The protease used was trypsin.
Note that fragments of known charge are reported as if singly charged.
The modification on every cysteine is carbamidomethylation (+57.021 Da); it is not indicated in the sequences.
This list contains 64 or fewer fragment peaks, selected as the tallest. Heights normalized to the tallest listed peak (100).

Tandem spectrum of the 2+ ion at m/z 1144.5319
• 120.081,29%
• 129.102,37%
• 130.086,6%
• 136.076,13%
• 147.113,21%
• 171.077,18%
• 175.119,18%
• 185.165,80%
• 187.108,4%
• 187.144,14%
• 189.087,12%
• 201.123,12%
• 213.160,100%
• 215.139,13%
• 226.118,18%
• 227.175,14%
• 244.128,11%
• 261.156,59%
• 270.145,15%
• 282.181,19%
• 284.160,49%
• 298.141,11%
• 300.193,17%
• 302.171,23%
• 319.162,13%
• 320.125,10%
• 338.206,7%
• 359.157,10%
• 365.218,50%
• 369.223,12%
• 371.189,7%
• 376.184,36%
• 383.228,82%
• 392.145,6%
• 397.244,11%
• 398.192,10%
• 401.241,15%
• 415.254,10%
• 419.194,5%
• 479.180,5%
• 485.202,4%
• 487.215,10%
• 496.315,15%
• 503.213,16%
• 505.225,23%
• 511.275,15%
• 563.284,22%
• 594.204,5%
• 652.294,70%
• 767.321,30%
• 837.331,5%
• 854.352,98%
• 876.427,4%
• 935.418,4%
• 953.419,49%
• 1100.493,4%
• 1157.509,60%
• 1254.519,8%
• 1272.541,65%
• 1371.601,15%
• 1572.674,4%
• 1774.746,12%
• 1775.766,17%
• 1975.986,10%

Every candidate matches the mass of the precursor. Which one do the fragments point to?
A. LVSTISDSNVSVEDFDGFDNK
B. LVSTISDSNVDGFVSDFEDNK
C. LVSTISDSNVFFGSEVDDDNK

It's B: LVSTISDSNVDGFVSDFEDNK. Matched fragment ions of the b and y series: 10 for A, 17 for B and 10 for C.

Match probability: 0.99
Annotation: 147.11 (y1) | 261.16 (y2) | 376.18 (y3) | 505.23 (y4) | 652.29 (y5) | 767.32 (y6) | 854.35 (y7) | 953.42 (y8) | 1100.49 (y9) | 1157.51 (y10) | 1272.54 (y11) | 1371.60 (y12) | 1572.67 (y14) | 1774.75 (y16) | 213.16 (b2) | 300.19 (b3) | 401.24 (b4) | 129.10 (y1-H2O) | 130.09 (y1-NH3) | 244.13 (y2-NH3) | 359.16 (y3-NH3) | 487.22 (y4-H2O) | 837.33 (y7-NH3) | 935.42 (y8-H2O) | 1254.52 (y11-H2O) | 282.18 (b3-H2O) | 383.23 (b4-H2O) | 496.32 (b5-H2O) | 185.17 (a2) | 171.08 (internal ST-H2O) | 187.11 (internal VS) | 187.14 (internal TI-CO) | 189.09 (internal ST) | 201.12 (internal IS) | 215.14 (internal TI) | 284.16 (internal STI-H2O) | 302.17 (internal STI) | 320.13 (internal DGF) | 392.15 (internal DFE) | 419.19 (internal VDGF) | 479.18 (internal SDFE) | 120.08 (Imm-F)